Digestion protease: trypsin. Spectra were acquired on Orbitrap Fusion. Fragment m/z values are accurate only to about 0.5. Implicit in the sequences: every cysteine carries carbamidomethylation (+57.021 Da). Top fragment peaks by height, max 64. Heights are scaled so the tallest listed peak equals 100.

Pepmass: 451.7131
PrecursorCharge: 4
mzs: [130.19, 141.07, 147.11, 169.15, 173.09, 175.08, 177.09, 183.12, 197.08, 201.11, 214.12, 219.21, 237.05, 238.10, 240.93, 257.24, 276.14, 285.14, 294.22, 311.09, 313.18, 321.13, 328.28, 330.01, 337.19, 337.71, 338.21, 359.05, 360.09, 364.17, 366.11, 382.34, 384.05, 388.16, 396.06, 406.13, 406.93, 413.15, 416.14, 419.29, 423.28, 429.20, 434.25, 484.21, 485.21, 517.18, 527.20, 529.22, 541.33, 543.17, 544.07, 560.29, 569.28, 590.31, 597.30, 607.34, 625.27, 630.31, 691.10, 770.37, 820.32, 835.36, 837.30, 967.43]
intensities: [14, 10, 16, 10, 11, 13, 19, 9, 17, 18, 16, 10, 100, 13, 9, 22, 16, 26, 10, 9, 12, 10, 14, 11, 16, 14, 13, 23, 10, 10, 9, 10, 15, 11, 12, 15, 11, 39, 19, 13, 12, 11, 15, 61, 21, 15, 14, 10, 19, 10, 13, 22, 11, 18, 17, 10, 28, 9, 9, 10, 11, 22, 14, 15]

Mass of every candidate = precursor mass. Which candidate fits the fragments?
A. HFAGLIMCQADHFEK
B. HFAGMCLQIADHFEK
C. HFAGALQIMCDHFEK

C. Totals of matched b and y ions: 9 for A, 11 for B and 13 for C.

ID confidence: 0.99
Peak assignments: b5 = 484.21, b4 = 413.15, b2 = 285.14, y4 = 560.29, y6 = 835.36, b6 = 597.30, y2 = 276.14, y1 = 147.11, y3 = 423.28, a6 = 569.28